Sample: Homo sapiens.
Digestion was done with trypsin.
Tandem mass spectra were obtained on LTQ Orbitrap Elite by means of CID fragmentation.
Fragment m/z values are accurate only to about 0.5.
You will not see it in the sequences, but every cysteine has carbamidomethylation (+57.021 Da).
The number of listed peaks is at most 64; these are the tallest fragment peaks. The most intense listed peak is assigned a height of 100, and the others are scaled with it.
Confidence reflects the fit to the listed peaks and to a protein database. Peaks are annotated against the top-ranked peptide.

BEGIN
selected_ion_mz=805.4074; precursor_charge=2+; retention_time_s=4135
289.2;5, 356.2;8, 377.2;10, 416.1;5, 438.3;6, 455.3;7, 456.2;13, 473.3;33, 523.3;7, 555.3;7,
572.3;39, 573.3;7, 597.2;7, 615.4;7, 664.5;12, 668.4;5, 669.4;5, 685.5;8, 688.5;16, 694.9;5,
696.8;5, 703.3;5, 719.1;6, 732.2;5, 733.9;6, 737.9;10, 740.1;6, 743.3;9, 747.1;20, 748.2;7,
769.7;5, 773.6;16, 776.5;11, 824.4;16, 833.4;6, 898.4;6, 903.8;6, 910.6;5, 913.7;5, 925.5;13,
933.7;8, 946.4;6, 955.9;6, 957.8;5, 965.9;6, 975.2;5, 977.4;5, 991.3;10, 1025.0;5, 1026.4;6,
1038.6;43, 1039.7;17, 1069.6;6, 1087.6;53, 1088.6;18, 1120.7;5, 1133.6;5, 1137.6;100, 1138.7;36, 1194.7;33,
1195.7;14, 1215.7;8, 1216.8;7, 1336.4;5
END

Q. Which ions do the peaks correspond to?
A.
473.3: y5
572.3: y6
685.5: y7
933.7: y9
1087.6: y11
1215.7: y12
688.5: y13(2+)
523.3: b4
824.4: b7
925.5: b8
1038.6: b9
1137.6: b10
1194.7: b11
747.1: b14(2+)
455.3: y5-18
456.2: y5-17
555.3: y6-17
668.4: y7-17
1069.6: y11-18
377.2: b3-18
1120.7: b10-17
737.9: b14-18(2+)
573.3: y6 isotope
1039.7: b9 isotope
1088.6: y11 isotope
1138.7: b10 isotope
1195.7: b11 isotope
1216.8: y12 isotope

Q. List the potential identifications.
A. FSCKPGFTIVGPNSV [high]

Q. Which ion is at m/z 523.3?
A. The signal at m/z 523.3 is annotated b4: the first 4 residues (FSCK), charge 1+.

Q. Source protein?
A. Complement factor H (CFH, P08603), residues 595 to 609.